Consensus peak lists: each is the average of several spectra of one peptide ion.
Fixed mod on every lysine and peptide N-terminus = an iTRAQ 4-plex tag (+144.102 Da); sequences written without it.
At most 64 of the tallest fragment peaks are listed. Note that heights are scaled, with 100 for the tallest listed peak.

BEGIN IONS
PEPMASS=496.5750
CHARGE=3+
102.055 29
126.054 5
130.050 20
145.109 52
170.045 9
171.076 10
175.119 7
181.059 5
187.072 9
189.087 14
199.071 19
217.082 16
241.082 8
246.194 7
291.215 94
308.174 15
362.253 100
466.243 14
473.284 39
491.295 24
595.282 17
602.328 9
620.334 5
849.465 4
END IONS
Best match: YTGEGESEEAK
Probability: 0.99
Formula: C57[13C]6H98N14[15N]2O25
Fragment annotation:
E immonium 102.055
tag ion 145.109
GE internal 187.072
ES-CO internal 189.087
ES-H2O internal 199.071
ES internal 217.082
y1 291.215
b1 308.174
y2 362.253
b3 466.243
y3-H2O 473.284
y3 491.295
b4 595.282
y4-H2O 602.328
y4 620.334

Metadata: organism=Arabidopsis thaliana. Fragmentation method: HCD.